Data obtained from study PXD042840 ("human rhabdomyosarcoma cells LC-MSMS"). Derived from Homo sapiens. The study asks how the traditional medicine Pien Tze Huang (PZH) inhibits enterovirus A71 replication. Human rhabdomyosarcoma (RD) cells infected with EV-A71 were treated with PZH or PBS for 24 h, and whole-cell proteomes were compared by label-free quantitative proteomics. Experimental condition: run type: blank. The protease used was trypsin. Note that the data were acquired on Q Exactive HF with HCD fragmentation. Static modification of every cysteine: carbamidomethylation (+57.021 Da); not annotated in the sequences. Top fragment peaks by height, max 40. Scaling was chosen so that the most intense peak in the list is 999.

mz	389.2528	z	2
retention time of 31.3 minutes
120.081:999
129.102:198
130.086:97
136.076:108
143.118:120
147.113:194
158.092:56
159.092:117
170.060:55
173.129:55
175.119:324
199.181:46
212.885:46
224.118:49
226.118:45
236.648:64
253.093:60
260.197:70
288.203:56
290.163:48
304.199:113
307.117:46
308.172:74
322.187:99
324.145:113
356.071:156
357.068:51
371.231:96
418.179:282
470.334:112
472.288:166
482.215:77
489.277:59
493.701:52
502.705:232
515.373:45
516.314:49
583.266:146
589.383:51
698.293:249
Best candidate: AVHPLLK, probability 98%
Calculated mass: 776.4909 Da; Cleavages seen: 4 of 6; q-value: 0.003; From protein: Serum response factor-binding protein 1 (SRFBP1, Q8NEF9); Species: Homo sapiens; Peptide ends: one end was not made by the enzyme; Order not fixed by the main ion series: A1-V2, P4-L5
Explained peaks: y1-H2O+ = 129.102, y1-NH3+ = 130.086, a2+ = 143.118, y1+ = 147.113, y2+ = 260.197, b3-H2O+ = 290.163, y5++ = 304.199, b3+ = 308.172, y4+ = 470.334